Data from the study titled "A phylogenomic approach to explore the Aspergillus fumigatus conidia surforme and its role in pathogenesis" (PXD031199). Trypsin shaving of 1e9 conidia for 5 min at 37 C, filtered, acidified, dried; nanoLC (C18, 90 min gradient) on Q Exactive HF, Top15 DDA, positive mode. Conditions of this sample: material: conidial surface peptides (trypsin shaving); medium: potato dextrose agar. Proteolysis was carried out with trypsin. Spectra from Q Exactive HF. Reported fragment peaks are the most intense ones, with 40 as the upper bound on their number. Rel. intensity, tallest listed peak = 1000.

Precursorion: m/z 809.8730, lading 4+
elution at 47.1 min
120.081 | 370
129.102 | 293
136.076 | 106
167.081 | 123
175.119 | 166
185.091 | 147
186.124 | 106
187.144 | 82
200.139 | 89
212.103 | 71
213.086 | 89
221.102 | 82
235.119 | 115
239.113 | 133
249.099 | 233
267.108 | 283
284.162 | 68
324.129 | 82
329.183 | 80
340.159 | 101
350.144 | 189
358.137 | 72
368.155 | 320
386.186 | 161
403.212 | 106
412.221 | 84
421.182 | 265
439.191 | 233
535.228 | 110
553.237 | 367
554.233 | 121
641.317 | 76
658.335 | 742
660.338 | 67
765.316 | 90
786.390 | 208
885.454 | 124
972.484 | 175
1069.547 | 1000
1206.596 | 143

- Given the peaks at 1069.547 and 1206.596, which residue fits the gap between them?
  The step is 137.049; histidine (H) has residue mass 137.059 and matches it.

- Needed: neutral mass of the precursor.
  3235.463 Da, which is the difference m/z − 1.00728 multiplied by 4.

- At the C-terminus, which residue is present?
  R = arginine.

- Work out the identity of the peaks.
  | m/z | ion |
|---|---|
| 1069.547 | y_10 |
| 658.335 | y_6 |
| 120.081 | imm. F |
| 553.237 | b_5 |
| 368.155 | b_3 |
| 267.108 | b_2 |
| 421.182 | b_4-H2O |
| 439.191 | b_4 |
| 249.099 | b_2-H2O |
| 786.390 | y_7 |
| 350.144 | b_3-H2O |
| 972.484 | y_9 |
| 175.119 | y_1 |
| 386.186 | y_3-NH3 |
| 185.091 | int. PS |
| 1206.596 | y_11 |
| 239.113 | a_2 |
| 885.454 | y_8 |
| 167.081 | int. PS-H2O |
| 235.119 | int. HP |
| 535.228 | b_5-H2O |
| 403.212 | y_3 |
| 186.124 | int. GK |
| 340.159 | a_3 |
| 765.316 | b_7 |
| 213.086 | int. PD |
| 412.221 | int. PSVQ |
| 641.317 | y_6-NH3 |
| 358.137 | int. NQD |
| 212.103 | int. NP |
| 284.162 | int. PSV |
| 660.338 | y_12++ |

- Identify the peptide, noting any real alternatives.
  [+42.0106]-SHTANPDSFDNGKNQDFIHPSVQPSAPMR
Assignment confidence: almost certain, 99%

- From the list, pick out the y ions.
  y1, y3, y6, y7, y8, y9, y10, y11 and y12.

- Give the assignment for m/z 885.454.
  The ion at m/z 885.454 is y_8, corresponding to the last 8 residues (VQPSAPMR), charge 1+.

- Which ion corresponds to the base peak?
  m/z 1069.547 represents y_10, namely the last 10 residues (PSVQPSAPMR), charge 1+.